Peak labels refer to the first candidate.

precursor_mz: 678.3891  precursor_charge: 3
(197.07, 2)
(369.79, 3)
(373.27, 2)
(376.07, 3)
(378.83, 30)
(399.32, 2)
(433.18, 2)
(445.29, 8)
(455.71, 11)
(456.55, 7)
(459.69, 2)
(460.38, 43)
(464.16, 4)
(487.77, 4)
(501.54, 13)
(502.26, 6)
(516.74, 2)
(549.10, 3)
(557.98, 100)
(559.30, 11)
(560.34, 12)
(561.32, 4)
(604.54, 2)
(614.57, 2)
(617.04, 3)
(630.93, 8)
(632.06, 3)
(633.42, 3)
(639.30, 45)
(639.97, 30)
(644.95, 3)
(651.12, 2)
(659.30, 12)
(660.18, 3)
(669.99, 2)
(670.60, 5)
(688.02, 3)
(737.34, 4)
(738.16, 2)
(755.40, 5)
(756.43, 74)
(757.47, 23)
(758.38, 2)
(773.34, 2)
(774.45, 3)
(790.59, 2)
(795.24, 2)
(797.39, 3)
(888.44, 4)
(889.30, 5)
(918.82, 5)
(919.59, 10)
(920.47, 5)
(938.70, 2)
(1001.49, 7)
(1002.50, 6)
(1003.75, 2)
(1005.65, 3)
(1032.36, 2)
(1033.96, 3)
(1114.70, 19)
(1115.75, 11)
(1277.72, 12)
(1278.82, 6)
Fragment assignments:
  560.34 y3
  659.30 y4
  756.43 y5
  378.83 y5++
  919.59 y6
  460.38 y6++
  888.44 b6
  1001.49 b7
  501.54 b7++
  1114.70 b8
  557.98 b8++
  1277.72 b9
  639.30 b9++
  688.02 b10++
  737.34 b11++
  445.29 y2-H2O
  561.32 y3 isotope
  660.18 y4 isotope
  757.47 y5 isotope
  920.47 y6 isotope
  1115.75 b8 isotope
  1278.82 b9 isotope
Candidate: [+229.1629]-LIGTNC[+57.0215]IIYPVN[-17.0265]SK[+229.1629] (prob. 0.75)

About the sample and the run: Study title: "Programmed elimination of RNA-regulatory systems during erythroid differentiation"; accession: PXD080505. Species in the dataset: Homo sapiens and Mus musculus. Recorded for this sample: material: sorted blood reticulocytes; method: TMT multiplexed, SPS-MS3 with FAIMS; fraction: BPRP fraction 07. Proteins were cut into peptides with trypsin. Fragmentation was done with CID. MS2 resolution: low (0.5 m/z tolerance).